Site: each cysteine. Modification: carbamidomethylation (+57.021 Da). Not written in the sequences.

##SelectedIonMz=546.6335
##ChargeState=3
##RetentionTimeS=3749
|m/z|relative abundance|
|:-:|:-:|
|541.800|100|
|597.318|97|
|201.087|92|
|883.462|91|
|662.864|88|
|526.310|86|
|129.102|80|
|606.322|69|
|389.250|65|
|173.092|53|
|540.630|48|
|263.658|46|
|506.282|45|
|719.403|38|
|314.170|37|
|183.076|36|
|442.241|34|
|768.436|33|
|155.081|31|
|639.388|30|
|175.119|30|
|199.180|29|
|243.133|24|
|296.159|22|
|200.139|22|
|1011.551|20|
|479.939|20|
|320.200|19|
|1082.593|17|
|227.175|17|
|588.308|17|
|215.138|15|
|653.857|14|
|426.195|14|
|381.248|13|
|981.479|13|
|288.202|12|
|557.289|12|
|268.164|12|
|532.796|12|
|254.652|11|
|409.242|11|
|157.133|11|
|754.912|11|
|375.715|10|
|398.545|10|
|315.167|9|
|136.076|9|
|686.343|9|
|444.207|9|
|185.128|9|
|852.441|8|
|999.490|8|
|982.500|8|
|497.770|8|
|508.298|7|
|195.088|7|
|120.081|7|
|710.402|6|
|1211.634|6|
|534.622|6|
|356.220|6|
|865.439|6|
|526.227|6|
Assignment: EALLEAKDEIHTLR
ID confidence: near certain, 99%
PTMs: none; Molecular formula: C71H120N20O24; Monoisotopic mass: 1636.8784 Da; Mass error: +0.1 ppm; Share of listed intensity explained: 83%; Neutral mass: 1636.879 Da; Order taken from the database: E1-A2
Fragment assignments:
175.119  y1
288.202  y2
389.250  y3
526.310  y4
263.658  y4^2+
639.388  y5
320.200  y5^2+
768.436  y6
883.462  y7
1011.551  y8
506.282  y8^2+
1082.593  y9
541.800  y9^2+
1211.634  y10
606.322  y10^2+
662.864  y11^2+
719.403  y12^2+
479.939  y12^3+
201.087  b2
314.170  b3
999.490  b9
508.298  y4-H2O
254.652  y4-H2O^2+
375.715  y6-H2O^2+
497.770  y8-NH3^2+
532.796  y9-H2O^2+
597.318  y10-H2O^2+
653.857  y11-H2O^2+
710.402  y12-H2O^2+
183.076  b2-H2O
296.159  b3-H2O
409.242  b4-H2O
852.441  b8-H2O
981.479  b9-H2O
173.092  a2
540.630  precursor-H2O^3+
157.133  int. AL-CO
185.128  int. AL
199.180  int. LL-CO
200.139  int. AK
215.138  int. TL
227.175  int. LL
243.133  int. LE
315.167  int. AKD
356.220  int. LLE
444.207  int. EAKD

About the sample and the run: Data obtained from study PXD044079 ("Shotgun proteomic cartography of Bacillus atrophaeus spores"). The specimen is from Bacillus atrophaeus ATCC 9372. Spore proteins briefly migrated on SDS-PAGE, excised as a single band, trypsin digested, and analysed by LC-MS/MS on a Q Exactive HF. Sample details: strain: ATCC 9372; material: spores; extract: SDS-PAGE single band, trypsin digest. Protease used: trypsin. Note that the instrument was Q Exactive HF.